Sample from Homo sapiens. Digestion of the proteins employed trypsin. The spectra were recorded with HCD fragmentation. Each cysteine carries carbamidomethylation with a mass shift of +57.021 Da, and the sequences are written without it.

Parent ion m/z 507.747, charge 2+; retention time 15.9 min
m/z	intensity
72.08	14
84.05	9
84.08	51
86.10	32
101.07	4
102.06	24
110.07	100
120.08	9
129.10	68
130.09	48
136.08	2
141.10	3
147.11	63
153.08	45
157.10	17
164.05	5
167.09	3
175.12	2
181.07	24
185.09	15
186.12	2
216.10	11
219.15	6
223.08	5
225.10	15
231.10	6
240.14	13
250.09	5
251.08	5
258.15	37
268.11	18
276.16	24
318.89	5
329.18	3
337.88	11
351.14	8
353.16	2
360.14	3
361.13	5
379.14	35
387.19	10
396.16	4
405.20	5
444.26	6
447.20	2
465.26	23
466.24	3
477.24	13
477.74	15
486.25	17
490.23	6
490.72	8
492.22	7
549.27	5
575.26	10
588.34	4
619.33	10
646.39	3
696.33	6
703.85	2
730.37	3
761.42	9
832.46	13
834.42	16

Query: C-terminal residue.
Lysine, i.e. K.

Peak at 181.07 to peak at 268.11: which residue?
With a residue mass of 87.03, serine (S) matches the gap of 87.04.

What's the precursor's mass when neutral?
In daltons, 1013.479, from (m/z − 1.00728) × 2.

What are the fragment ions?
147.11 (y1 +K); 276.16 (y2 +E); 405.20 (y3 +E); 619.33 (y5 +LT); 834.42 (y7 +SQ); 181.07 (b1 +(carb)-H); 268.11 (b2 +S); 396.16 (b3 +Q); 129.10 (y1-H2O); 130.09 (y1-NH3); 258.15 (y2-H2O); 387.19 (y3-H2O); 730.37 (y6-NH3); 250.09 (b2-H2O); 379.14 (b3-NH3); 492.22 (b4-NH3); 153.08 (a1); 216.10 (internal-SQ); 231.10 (internal-TE); 329.18 (internal-SQL); 360.14 (internal-TEE); 84.05 (imm E-H2O); 84.08 (imm K-NH3); 86.10 (imm L/I); 101.07 (imm Q); 102.06 (imm E); 110.07 (imm H)

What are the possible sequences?
(carb)-HSQLTEEK
Chance of being right: 99%

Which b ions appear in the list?
b1, b2 and b3.

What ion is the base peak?
The peak at m/z 110.07 is imm H: the immonium ion of histidine.

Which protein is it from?
Myosin-11 (MYH11, P35749), residues 882 to 889.